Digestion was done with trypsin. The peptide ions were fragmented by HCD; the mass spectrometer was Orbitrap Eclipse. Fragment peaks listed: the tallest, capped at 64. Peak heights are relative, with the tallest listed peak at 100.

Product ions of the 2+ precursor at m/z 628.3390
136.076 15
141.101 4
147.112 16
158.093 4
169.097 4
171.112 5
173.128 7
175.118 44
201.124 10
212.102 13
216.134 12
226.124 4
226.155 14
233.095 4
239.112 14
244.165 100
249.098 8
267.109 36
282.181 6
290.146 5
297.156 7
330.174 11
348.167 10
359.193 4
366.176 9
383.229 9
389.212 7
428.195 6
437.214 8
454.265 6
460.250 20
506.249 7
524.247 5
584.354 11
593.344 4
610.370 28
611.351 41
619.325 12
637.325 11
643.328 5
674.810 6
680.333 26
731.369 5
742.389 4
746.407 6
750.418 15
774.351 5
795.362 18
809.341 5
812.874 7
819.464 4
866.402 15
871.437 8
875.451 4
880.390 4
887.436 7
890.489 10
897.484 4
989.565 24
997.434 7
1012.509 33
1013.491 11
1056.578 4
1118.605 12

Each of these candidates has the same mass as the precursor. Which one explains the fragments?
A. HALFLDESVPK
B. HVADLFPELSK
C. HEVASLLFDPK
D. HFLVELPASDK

Pick C, HEVASLLFDPK. b and y ions with a match: 4 for A, 2 for B, 15 for C and 2 for D.

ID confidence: 0.99
Interpreted peaks:
244.165 y2
267.109 b2
1012.509 b9
989.565 y9
147.112 y1
750.418 b7
239.112 a2
226.155 y2-H2O
1118.605 y10
619.325 prec-H2O^2
637.325 b6
348.167 b3-H2O
201.124 internal SL
890.489 y8
366.176 b3
249.098 b2-H2O
437.214 b4
173.128 internal SL-CO
171.112 internal VA
524.247 b5
359.193 y3
819.464 y7
897.484 b8
Apparently also in the isolation window: SKPGAAM[Oxidation]VEMADGYAVDR (3+, m/z 628.62): y1 175.118, b2 216.134, y2 290.146, y3 389.212, y4 460.250, y6 680.333, y7 795.362, y8 866.402, y9 997.434